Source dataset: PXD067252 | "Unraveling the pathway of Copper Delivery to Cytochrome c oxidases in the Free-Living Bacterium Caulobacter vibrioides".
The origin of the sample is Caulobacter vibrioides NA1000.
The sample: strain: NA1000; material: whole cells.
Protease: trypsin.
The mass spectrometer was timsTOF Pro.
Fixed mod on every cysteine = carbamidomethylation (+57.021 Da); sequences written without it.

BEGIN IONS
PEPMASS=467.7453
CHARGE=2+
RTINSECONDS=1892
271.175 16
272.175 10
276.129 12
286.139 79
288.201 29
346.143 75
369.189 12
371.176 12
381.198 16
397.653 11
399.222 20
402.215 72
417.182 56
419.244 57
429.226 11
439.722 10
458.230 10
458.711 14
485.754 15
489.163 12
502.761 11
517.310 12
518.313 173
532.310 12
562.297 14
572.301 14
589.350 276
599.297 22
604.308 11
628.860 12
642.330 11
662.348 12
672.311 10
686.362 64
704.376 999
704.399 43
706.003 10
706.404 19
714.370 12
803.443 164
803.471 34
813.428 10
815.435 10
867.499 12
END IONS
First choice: MVDAVMIR
Estimated confidence: 99%
Alternatives: n/a
Modifications: none; Calculated mass: 933.4776 Da; Mass error: -1.7 ppm; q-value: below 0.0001; Residues whose order the peaks leave open: I7-R8
What each peak is:
ion	m/z
y_6+	704.376
y_5+	589.350
y_4+	518.313
y_7+	803.443
VDA internal	286.139
b_3+	346.143
y_3-NH3+	402.215
y_6-H2O+	686.362
y_3+	419.244
b_4+	417.182
y_2+	288.201
y_2-NH3+	271.175